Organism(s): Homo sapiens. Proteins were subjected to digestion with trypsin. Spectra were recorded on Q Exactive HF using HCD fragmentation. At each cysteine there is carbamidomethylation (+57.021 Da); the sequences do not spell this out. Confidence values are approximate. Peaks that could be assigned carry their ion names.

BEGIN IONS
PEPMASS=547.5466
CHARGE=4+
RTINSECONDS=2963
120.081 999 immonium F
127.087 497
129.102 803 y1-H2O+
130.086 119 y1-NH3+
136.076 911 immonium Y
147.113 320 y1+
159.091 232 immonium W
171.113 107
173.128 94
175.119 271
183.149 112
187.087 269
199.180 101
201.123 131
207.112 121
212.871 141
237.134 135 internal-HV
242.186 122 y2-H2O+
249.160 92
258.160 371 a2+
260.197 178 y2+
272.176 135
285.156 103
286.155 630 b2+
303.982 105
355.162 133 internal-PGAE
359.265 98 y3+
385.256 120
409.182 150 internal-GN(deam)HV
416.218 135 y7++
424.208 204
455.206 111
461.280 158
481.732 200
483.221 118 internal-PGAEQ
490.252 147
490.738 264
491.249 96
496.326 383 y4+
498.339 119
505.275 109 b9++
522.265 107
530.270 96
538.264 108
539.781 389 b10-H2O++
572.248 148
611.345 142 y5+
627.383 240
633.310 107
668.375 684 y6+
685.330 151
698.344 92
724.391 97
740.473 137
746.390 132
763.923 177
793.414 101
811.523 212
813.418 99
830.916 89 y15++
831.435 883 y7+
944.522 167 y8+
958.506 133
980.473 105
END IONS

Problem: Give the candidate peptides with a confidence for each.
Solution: VWIKPGAEQSFLYGN(deam)HVLK
Confidence: 98%

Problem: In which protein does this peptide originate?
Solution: 60S ribosome subunit biogenesis protein NIP7 homolog (NIP7, Q9Y221), residues 97 to 115.

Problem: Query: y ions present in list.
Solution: y1, y2, y3, y4, y5, y6, y7, y8 and y15.

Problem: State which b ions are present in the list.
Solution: b2 and b9.